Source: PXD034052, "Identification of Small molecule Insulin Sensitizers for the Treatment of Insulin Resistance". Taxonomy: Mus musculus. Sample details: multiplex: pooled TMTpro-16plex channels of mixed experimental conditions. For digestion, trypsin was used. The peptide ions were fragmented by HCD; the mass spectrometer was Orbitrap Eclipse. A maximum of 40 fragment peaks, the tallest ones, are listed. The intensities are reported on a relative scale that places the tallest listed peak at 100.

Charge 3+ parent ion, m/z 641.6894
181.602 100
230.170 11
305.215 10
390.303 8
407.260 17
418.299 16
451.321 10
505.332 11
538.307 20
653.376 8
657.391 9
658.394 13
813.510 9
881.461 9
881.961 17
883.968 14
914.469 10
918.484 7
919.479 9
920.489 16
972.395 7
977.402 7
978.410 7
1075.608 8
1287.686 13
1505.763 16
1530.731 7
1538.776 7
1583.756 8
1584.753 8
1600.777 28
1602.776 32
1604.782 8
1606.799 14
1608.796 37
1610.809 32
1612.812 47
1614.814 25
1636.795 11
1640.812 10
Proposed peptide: unidentified
Observed mass: 1922.046 Da